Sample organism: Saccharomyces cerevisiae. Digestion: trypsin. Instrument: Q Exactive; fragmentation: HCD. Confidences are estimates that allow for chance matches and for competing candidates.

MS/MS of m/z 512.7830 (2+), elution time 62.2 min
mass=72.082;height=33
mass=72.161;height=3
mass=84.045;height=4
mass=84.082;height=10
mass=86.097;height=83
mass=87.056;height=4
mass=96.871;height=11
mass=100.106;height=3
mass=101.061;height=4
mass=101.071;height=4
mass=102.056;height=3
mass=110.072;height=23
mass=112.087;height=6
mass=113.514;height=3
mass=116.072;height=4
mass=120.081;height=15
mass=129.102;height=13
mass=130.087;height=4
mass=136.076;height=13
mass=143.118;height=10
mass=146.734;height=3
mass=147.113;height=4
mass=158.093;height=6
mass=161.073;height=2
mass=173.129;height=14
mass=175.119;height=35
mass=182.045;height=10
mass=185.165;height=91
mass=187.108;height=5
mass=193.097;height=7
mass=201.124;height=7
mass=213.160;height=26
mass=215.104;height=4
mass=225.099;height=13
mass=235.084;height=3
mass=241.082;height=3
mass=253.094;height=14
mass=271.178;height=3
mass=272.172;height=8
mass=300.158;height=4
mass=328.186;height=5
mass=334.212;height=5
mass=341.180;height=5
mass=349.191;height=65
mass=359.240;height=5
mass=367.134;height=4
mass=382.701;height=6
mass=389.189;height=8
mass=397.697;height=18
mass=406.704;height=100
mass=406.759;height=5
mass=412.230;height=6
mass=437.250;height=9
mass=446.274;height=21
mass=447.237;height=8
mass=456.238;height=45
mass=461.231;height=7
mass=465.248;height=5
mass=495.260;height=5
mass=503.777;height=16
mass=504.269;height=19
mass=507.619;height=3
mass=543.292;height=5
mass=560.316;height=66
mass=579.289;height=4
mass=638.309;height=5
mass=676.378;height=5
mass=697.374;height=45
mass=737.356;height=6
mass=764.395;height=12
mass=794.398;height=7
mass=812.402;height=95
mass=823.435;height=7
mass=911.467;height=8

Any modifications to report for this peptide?
No, none.

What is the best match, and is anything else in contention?
LVDHNSALR 0.99

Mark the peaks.
72.082  imm V
86.097  imm L/I
87.056  imm N
110.072  imm H
112.087  imm R-NH3
158.093  y1-NH3
175.119  y1
185.165  a2
187.108  internal VD-CO
213.160  b2
215.104  internal VD
225.099  internal DH-CO
253.094  internal DH
271.178  y2-NH3
328.186  b3
349.191  y6 2+
359.240  y3
367.134  internal DHN
397.697  y7-H2O 2+
406.704  y7 2+
437.250  a4
446.274  y4
447.237  b4-H2O
456.238  y8 2+
465.248  b4
503.777  p-H2O 2+
504.269  p-NH3 2+
543.292  y5-NH3
560.316  y5
579.289  b5
697.374  y6
737.356  b7
794.398  y7-H2O
812.402  y7
911.467  y8